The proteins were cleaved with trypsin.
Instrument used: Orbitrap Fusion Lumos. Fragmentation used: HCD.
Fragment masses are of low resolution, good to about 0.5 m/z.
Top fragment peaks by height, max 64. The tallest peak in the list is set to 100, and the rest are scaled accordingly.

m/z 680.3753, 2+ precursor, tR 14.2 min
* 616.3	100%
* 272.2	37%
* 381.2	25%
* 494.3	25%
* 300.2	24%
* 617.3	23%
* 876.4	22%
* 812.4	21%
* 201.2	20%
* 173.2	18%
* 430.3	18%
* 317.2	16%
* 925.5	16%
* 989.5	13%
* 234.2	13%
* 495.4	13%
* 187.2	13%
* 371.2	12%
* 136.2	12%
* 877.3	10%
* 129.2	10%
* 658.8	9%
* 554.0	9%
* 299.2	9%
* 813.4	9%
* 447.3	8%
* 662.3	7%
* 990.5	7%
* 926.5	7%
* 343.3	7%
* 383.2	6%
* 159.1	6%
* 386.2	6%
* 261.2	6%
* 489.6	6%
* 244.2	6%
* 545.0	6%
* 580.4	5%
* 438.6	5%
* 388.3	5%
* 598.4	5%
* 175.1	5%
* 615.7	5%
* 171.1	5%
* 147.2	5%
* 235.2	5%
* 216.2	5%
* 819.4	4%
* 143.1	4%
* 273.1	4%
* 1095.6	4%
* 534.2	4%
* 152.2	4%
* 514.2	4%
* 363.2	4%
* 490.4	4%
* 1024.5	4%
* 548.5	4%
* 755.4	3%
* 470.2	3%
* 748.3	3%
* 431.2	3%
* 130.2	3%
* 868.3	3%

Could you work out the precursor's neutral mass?
With 1.00728 as the proton mass, (m/z − 1.00728) × 2 = 1358.736 Da.

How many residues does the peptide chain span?
Residue count: 13.

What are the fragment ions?
* 272.2 = b3
* 876.4 = y8
* 201.2 = b2
* 173.2 = a2
* 989.5 = y9
* 371.2 = b4
* 877.3 = y8 M+1
* 990.5 = y9 M+1
* 343.3 = a4
* 386.2 = y3
* 244.2 = a3
* 545.0 = y10^2
* 580.4 = y11^2
* 175.1 = y1
* 819.4 = y7
* 514.2 = y4

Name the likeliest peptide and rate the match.
SIAVIGASM(+15.99)KPNR [secure]

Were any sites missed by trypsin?
None.

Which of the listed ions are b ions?
b2, b3 and b4.

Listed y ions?
y1, y3, y4, y7, y8, y9, y10 and y11.

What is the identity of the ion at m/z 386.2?
You are looking at y3 at m/z 386.2, which corresponds to the last 3 residues (PNR), charge 1+.